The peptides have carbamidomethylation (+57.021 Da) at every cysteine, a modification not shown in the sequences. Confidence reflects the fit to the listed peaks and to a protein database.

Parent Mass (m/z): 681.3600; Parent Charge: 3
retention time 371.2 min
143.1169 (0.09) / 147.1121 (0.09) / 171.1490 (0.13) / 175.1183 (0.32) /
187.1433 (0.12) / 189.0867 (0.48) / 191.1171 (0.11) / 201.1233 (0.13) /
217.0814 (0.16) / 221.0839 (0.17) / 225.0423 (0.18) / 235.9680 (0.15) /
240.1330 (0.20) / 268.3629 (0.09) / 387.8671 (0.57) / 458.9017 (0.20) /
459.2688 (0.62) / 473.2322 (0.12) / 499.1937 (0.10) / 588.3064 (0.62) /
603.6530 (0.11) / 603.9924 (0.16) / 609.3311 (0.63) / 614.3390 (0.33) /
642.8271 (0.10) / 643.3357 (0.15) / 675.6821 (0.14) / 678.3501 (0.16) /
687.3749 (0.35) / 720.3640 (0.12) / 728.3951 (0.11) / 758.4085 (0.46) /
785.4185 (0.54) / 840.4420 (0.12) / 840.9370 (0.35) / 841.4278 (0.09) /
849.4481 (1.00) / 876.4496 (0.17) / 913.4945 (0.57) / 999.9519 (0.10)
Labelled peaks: y_1 175.1183, a_2 189.0867, b_2 217.0814, y_4 459.2688, b_4 473.2322, y_5 588.3064, y_16(3+) 609.3311, y_11(2+) 614.3390, b_11(2+) 642.8271, parent-17(3+) 675.6821, b_12(2+) 678.3501, y_6 687.3749, y_13(2+) 728.3951, y_7 758.4085, y_14(2+) 785.4185, y_15-18(2+) 840.4420, y_15-17(2+) 840.9370, y_15(2+) 849.4481, y_16(2+) 913.4945
Possible identities:
#1 SEKQNLDRAEIAVEGLNR: 99%
PTMs: none
Elemental formula: C84H144N28O31
Calculated mass: 2041.0552 Da
Mass error: +1.4 ppm
Source protein: Uncharacterized protein (TRIADDRAFT_60038, B3S747)
Location: 138-155
Measured neutral mass: 2041.058 Da

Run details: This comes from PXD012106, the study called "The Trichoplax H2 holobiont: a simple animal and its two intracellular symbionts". The sample material stems from Trichoplax sp. H2. Experimental condition: material: whole animals. Enzyme used for proteolysis: trypsin. Fragmentation was carried out by HCD, with Q Exactive as the instrument.